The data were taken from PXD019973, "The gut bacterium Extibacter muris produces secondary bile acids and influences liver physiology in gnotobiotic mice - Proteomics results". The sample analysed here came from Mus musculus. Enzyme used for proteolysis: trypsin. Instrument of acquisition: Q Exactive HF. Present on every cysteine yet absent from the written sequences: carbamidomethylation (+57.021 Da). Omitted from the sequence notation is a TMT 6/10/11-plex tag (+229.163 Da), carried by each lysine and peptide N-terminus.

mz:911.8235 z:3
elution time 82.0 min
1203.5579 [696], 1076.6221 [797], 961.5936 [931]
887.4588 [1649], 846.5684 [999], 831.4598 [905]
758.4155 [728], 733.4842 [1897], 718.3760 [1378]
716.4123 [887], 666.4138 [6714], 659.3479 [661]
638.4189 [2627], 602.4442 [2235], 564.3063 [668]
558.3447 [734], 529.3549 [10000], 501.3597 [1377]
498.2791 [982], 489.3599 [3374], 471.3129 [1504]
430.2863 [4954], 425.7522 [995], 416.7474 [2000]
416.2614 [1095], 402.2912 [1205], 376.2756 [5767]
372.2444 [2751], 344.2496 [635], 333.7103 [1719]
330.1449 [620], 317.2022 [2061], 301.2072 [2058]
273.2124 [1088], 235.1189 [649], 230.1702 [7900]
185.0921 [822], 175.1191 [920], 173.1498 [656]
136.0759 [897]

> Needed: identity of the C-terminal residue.
Arginine, i.e. R.

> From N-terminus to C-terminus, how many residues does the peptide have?
22 residues.

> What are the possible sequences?
AAVSCLWGKVNSDEVGGEALGR
Confidence in the match: probable, 90%

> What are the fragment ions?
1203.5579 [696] y12, 1076.6221 [797] ?, 961.5936 [931] ?
887.4588 [1649] y9, 846.5684 [999] ?, 831.4598 [905] b6
758.4155 [728] y8, 733.4842 [1897] ?, 718.3760 [1378] b5
716.4123 [887] b9^2+, 666.4138 [6714] ?, 659.3479 [661] y7
638.4189 [2627] ?, 602.4442 [2235] ?, 564.3063 [668] ?
558.3447 [734] b4, 529.3549 [10000] ?, 501.3597 [1377] ?
498.2791 [982] ?, 489.3599 [3374] ?, 471.3129 [1504] b3
430.2863 [4954] ?, 425.7522 [995] ?, 416.7474 [2000] ?
416.2614 [1095] y4, 402.2912 [1205] ?, 376.2756 [5767] ?
372.2444 [2751] b2, 344.2496 [635] a2, 333.7103 [1719] ?
330.1449 [620] ?, 317.2022 [2061] ?, 301.2072 [2058] b1
273.2124 [1088] a1, 235.1189 [649] ?, 230.1702 [7900] intact tag
185.0921 [822] ?, 175.1191 [920] y1, 173.1498 [656] ?
136.0759 [897] ?